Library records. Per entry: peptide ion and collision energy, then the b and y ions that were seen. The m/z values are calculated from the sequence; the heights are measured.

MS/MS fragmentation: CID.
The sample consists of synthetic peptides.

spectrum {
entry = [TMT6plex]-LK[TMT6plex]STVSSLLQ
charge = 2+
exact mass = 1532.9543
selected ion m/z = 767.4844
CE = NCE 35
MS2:
637.908	100 <b8²⁺>
694.450	75 <b9²⁺>
581.366	38 <b7²⁺>
537.850	7 <b6²⁺>
494.334	6 <b5²⁺>
987.660	5 <b5>
1274.808	5 <b8>
1387.892	4 <b9>
646.377	2 <y6>
700.512	2 <b2>
1074.692	2 <b6>
1161.724	2 <b7>
1191.715	2 <y9>
260.160	1 <y2>
343.254	1 <b1>
888.592	1 <b4>
}

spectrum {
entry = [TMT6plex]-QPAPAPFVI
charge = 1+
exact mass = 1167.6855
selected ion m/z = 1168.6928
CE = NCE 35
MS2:
811.471	100 <y8>
1037.598	90 <b8>
694.409	63 <b5>
526.319	45 <b3>
643.381	44 <y6>
938.530	39 <b7>
475.292	22 <y4>
358.229	15 <b1>
455.282	5 <b2>
623.371	3 <b4>
714.419	2 <y7>
791.461	1 <b6>
}

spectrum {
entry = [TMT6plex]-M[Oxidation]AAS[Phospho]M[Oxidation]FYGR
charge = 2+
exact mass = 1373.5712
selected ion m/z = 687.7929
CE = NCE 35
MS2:
542.272	100 <y4>
395.204	93 <y3>
519.280	78 <b3>
499.694	75 <y8²⁺>
998.380	72 <y8>
377.206	71 <b1>
980.382	51 <b6>
1143.445	46 <b7>
856.306	42 <y6>
1200.467	40 <b8>
345.157	39 <y5²⁺>
232.140	35 <y2>
448.243	29 <b2>
833.314	26 <b5>
428.657	24 <y6²⁺>
464.175	15 <y7²⁺>
927.343	11 <y7>
271.640	8 <y4²⁺>
689.308	3 <y5>
}

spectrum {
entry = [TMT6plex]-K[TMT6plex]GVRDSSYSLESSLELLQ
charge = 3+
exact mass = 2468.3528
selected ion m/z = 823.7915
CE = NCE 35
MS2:
1105.607	100 <b16²⁺>
1049.065	88 <b15²⁺>
1162.149	73 <b17²⁺>
840.970	19 <b11²⁺>
984.544	15 <b14²⁺>
928.002	10 <b13²⁺>
507.827	8 <b5²⁺>
884.486	7 <b12²⁺>
676.390	5 <b8²⁺>
260.160	3 <y2>
702.403	3 <y6>
719.906	3 <b9²⁺>
615.371	2 <y5>
743.518	2 <b3>
789.435	2 <y7>
1014.646	2 <b5>
}

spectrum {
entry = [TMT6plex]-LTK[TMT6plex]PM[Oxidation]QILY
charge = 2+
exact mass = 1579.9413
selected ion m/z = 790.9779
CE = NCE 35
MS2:
643.899	100 <b7²⁺>
700.441	98 <b8²⁺>
587.357	35 <b6²⁺>
801.560	19 <b3>
343.254	7 <b1>
1238.702	7 <y8>
780.396	6 <y6>
444.302	4 <b2>
523.328	4 <b5²⁺>
1137.654	3 <y7>
1045.648	2 <b5>
1173.707	2 <b6>
}

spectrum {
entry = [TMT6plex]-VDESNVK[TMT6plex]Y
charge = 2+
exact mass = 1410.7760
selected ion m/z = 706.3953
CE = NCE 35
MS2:
615.858	100 <b7²⁺>
444.266	86 <b2>
968.525	72 <y6>
1083.552	48 <y7>
839.482	41 <y5>
539.339	37 <y2>
573.308	31 <b3>
873.452	27 <b6>
774.383	24 <b5>
329.239	21 <b1>
638.407	13 <y3>
752.450	11 <y4>
660.340	10 <b4>
}

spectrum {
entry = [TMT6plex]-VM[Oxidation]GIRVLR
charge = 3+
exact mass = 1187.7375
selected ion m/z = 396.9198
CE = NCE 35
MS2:
507.820	100 <b7²⁺>
175.119	80 <y1>
387.271	80 <y3>
451.278	80 <b6²⁺>
476.274	40 <b2>
288.203	20 <y2>
}

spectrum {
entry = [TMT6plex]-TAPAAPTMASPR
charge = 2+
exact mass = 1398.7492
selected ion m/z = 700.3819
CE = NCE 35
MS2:
998.509	100 <y10>
402.255	49 <b2>
331.218	34 <b1>
641.382	31 <b5>
1069.546	30 <y11>
759.382	21 <y7>
1128.592	14 <b10>
570.345	13 <b4>
830.419	8 <y8>
1041.560	8 <b9>
970.523	6 <b8>
839.482	5 <b7>
901.456	5 <y9>
272.172	4 <y2>
359.204	4 <y3>
430.241	4 <y4>
1225.645	4 <b11>
499.308	3 <b3>
662.329	3 <y6>
535.277	2 <y11²⁺>
561.281	2 <y5>
380.195	1 <y7²⁺>
}

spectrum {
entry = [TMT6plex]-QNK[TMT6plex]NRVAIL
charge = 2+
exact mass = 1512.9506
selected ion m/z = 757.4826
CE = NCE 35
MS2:
691.935	100 <b8²⁺>
635.393	83 <b7²⁺>
550.340	30 <b5²⁺>
599.875	21 <b6²⁺>
685.436	7 <y6>
1156.736	7 <y8>
578.872	6 <y8²⁺>
358.229	5 <b1>
571.393	5 <y5>
829.530	5 <b3>
943.573	5 <b4>
472.272	4 <b2>
521.850	4 <y7²⁺>
1042.693	4 <y7>
415.292	1 <y4>
}